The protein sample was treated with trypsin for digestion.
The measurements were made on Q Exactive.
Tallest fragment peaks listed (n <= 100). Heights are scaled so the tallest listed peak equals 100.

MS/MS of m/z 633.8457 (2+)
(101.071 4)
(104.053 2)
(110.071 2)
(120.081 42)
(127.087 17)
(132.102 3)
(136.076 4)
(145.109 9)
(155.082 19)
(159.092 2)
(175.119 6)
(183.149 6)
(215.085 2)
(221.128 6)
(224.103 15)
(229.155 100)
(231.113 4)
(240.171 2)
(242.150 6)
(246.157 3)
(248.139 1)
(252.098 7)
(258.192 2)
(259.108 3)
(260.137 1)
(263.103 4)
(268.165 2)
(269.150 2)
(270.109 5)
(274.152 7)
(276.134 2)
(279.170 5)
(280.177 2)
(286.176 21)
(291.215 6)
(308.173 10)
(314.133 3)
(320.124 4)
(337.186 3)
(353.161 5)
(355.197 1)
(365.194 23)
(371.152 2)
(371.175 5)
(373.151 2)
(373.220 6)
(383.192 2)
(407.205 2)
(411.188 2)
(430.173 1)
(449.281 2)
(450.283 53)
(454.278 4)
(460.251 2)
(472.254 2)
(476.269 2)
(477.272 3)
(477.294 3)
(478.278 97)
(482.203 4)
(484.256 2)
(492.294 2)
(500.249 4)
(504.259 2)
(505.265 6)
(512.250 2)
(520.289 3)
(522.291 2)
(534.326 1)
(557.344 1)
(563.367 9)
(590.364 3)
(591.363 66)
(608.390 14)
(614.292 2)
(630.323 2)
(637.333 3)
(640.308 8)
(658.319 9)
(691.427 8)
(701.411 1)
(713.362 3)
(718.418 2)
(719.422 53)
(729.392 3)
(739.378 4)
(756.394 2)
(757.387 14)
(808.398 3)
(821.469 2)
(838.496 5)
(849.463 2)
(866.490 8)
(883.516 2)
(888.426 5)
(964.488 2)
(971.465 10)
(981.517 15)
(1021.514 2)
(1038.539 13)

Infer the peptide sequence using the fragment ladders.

The 2+ precursor ion, m/z 633.8457, has neutral mass 1265.677 Da.

Reading from the C-terminal end, the y series starts at water plus a proton (19.018):
y1 132.102: +113.084 = L/I
y2 229.155: +97.053 = P
y3 286.176: +57.021 = G
The gap from the last y ion to the whole peptide (MH+) is 980.51, which corresponds to residues left unassigned

b series (read from the N-terminus; start 1.007, a proton):
b1 308.173: +307.166 = Y with the terminal +144.10
b2 365.194: +57.021 = G
b3 478.278: +113.084 = L/I
b4 591.363: +113.085 = L/I
b5 719.422: +128.059 = Q
b6 866.490: +147.068 = F
b7 981.517: +115.027 = D
b8 1038.539: +57.022 = G
What remains between the final b ion and the whole peptide (MH+, less water)? 210.13 = maybe L/I + P; order not shown

Matched peptide: (+144.10)-YGILQFDGPL. Calculated mass: 1265.678 Da. The masses do not tell L from I, so that choice is not read from the ladders.

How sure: confident, 99%
Assigned peaks:
- y1 +L, 132.102
- y2 +P, 229.155
- y3 +G, 286.176
- b1 +(+144.10)-Y, 308.173
- b2 +G, 365.194
- b3 +I, 478.278
- b4 +L, 591.363
- b5 +Q, 719.422
- b6 +F, 866.490
- b7 +D, 981.517
- b8 +G, 1038.539
- y3-18, 268.165
- y4-18, 383.192
- y6-18, 658.319
- b5-18, 701.411
- b6-17, 849.463
- b7-17, 964.488
- b8-17, 1021.514
- a1, 280.177
- a3, 450.283
- a4, 563.367
- a5, 691.427
- a6, 838.496
- int. GP-28, 127.087
- int. GP, 155.082
- int. LQ, 242.150
- int. QF-28, 248.139
- int. FD, 263.103
- int. DGP, 270.109
- int. QF, 276.134
- int. FDG, 320.124
- immonium Q, 101.071
- immonium F, 120.081
- immonium Y, 136.076
- intact tag, 145.109